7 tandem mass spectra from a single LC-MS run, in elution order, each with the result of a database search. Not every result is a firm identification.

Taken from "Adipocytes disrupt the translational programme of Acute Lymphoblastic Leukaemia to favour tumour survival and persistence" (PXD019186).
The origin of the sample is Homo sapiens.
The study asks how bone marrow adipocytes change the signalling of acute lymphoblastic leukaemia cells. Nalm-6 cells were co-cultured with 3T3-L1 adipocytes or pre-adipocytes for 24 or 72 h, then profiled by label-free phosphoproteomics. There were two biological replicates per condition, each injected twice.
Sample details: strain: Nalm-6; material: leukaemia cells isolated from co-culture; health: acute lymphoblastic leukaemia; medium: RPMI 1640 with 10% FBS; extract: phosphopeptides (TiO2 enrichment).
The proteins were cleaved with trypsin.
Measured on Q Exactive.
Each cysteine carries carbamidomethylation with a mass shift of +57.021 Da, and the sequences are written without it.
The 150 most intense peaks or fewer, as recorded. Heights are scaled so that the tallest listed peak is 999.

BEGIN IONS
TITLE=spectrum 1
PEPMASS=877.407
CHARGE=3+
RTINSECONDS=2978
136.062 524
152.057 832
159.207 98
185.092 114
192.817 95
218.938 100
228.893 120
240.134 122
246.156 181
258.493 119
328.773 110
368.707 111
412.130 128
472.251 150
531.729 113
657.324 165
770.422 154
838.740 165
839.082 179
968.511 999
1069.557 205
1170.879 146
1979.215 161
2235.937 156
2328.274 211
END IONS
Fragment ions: 246.16 [y2], 472.25 [y4], 657.32 [y6], 770.42 [y7], 968.51 [y9], 1069.56 [y10], 240.13 [b2]
Sequence: (pyro)-QKSSPVNNHHS(ph)PGQTPTLGQPEAR [weak, 45%]; else (pyro)-QKSS(ph)PVNNHHSPGQTPTLGQPEAR [very weak, 30%]; else (pyro)-QKS(ph)SPVNNHHSPGQTPTLGQPEAR [very weak, 10%]
The peaks do not settle the modification site.
Observed mass: 2629.199 Da

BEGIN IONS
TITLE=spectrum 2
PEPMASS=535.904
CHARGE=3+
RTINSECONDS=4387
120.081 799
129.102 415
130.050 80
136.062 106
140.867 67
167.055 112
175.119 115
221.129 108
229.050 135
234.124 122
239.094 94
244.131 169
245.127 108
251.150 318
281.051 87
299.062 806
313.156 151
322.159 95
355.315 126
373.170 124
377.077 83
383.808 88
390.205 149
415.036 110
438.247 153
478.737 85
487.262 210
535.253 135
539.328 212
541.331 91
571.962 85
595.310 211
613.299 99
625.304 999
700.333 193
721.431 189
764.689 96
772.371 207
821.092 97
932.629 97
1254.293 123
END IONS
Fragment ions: 175.12 [y1], 390.21 [y4], 487.26 [y5], 244.13 [b2], 373.17 [b3], 322.16 [y7-98^2], 700.33 [b6-18], 120.08 [immonium F]
Sequence: DKEPFTFSS(ph)PASGR [moderate, 65%]; else DKEPFTFS(ph)SPASGR [very weak, 20%]
The peaks do not settle the modification site.
Observed mass: 1604.690 Da

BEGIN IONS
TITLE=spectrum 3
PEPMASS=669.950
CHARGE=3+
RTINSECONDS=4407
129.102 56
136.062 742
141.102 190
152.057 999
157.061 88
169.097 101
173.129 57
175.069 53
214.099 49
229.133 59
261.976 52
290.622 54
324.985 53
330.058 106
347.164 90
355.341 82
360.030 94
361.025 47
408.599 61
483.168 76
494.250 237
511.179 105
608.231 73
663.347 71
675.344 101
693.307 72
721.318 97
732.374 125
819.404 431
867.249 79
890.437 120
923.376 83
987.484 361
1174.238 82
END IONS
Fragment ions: 675.34 [y6], 732.37 [y7], 819.40 [y8], 890.44 [y9], 987.48 [y10], 494.25 [y10^2], 129.10 [y1-18], 511.18 [b6-18], 923.38 [b10-98], 175.07 [a2]
Sequence: SDPDGGDS(ph)PLPASGGPLTCK [moderate, 75%]; else S(ph)DPDGGDSPLPASGGPLTCK [very weak, 15%]
The peaks do not settle the modification site.
Observed mass: 2006.828 Da

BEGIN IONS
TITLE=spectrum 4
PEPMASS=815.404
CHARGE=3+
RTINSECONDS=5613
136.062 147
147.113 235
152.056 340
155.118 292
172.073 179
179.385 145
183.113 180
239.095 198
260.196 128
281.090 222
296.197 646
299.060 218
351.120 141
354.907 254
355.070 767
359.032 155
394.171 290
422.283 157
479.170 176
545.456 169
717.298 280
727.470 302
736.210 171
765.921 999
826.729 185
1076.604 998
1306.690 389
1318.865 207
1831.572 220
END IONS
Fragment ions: 147.11 [y1], 260.20 [y2], 727.47 [y7], 1076.60 [y10], 1306.69 [y12], 281.09 [b2], 394.17 [b3], 183.11 [b2-98], 296.20 [b3-98]
Sequence: S(ph)ILLGSGDSEVTEPDHPVLASIK [strong, 90%]
Mods: phosphorylation on S1 | Observed mass: 2443.190 Da

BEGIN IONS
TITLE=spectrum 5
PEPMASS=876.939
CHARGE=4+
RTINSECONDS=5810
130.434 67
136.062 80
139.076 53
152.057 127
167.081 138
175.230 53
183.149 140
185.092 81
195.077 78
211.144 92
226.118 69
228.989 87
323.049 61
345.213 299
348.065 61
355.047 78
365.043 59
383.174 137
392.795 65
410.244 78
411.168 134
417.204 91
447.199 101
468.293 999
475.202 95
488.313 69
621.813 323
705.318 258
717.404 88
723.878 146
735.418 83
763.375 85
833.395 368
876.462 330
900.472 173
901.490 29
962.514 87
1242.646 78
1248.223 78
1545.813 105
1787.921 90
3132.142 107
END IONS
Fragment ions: 468.29 [y4], 833.40 [y7], 417.20 [y7^2], 1242.65 [y11], 621.81 [y11^2], 962.51 [b10], 735.42 [y7-98], 226.12 [b3-18], 410.24 [internal-PQAL]
Sequence: GSVPSPSPRPQALDATQVPS(ph)PLPLAQPST(ph)PPVR [very weak, 20%]; else GSVPS(ph)PSPRPQALDATQVPSPLPLAQPST(ph)PPVR [very weak, 10%]; else GSVPSPSPRPQALDATQVPS(ph)PLPLAQPS(ph)TPPVR [very weak, 10%]; else GSVPSPS(ph)PRPQALDATQVPSPLPLAQPST(ph)PPVR [very weak, 5%]
The peaks do not settle the modification site.
Observed mass: 3503.727 Da

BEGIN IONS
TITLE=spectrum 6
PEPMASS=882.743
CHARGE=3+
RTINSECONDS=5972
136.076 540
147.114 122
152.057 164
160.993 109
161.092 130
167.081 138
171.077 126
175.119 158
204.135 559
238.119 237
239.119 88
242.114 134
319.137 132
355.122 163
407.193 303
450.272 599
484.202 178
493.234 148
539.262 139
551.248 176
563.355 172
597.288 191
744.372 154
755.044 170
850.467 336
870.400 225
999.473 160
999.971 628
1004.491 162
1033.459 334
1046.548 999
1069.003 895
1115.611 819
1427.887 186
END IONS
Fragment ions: 147.11 [y1], 204.14 [y2], 450.27 [y4], 563.36 [y5], 850.47 [y8], 870.40 [b9], 1033.46 [b10], 1115.61 [y11-98], 407.19 [internal-PPPD], 136.08 [immonium Y]
Sequence: YGGPPPDSVYSGQQPS(ph)VGTEIFVGK [strong, 90%]
Mods: phosphorylation on S16 | Observed mass: 2645.207 Da

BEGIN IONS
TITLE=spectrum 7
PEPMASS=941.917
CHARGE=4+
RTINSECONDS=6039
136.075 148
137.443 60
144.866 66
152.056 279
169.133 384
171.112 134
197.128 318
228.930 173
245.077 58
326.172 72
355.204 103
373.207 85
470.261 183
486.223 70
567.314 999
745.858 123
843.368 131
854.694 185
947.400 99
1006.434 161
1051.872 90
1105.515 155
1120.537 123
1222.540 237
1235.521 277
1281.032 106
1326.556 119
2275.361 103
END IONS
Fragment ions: 373.21 [y3], 470.26 [y4], 567.31 [y5], 1235.52 [y11], 1281.03 [y22^2], 171.11 [b2], 843.37 [b8], 1006.43 [b9], 1105.52 [b10], 355.20 [y3-18], 169.13 [internal-VP-28], 197.13 [internal-VP], 245.08 [internal-ED], 326.17 [internal-PVE], 136.08 [immonium Y]
Sequence: GLLEDEADYVVPVEDNDENYIHPTESSS(ph)PPPEK [weak, 50%]; else GLLEDEADYVVPVEDNDENYIHPTES(ph)SSPPPEK [very weak, 20%]; else GLLEDEADYVVPVEDNDENYIHPTESS(ph)SPPPEK [very weak, 15%]; else GLLEDEADYVVPVEDNDENYIHPT(ph)ESSSPPPEK [very weak, 5%]
The peaks do not settle the modification site.
Observed mass: 3763.639 Da